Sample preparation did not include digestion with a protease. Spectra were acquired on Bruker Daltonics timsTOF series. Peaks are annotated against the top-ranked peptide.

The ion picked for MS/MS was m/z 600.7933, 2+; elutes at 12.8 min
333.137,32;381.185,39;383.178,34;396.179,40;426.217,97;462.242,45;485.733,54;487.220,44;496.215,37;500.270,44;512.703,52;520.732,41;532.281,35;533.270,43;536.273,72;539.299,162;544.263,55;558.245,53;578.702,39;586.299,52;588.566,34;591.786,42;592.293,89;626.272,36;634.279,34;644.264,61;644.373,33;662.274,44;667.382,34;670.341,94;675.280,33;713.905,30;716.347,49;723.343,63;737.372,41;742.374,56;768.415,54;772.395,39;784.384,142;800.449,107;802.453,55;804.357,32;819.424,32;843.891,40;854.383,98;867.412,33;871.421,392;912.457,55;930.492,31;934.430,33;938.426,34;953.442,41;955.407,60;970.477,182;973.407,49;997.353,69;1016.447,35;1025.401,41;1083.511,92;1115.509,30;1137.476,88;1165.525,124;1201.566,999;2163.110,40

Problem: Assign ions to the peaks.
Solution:
y3: 426.217
y8^2+: 485.733
y9^2+: 536.273
y4: 539.299
p-H2O^2+: 591.786
a6: 634.279
b6-H2O: 644.264
b6: 662.274
y5: 670.341
y6: 784.384
y7-NH3: 854.383
y7: 871.421
y8-NH3: 953.442
y8: 970.477

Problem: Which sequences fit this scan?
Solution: ETVSNMIHNR - 99%

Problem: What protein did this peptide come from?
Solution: Ubiquitin carboxyl-terminal hydrolase 54 (USP54, Q70EL1), residues 510 to 519.

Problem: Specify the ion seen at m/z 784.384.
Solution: Identity of m/z 784.384: y6 - the last 6 residues (NMIHNR), charge 1+.

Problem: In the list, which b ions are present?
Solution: b6.

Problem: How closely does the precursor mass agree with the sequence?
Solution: From the calculated m/z, 600.7931, an error of +0.3 ppm follows.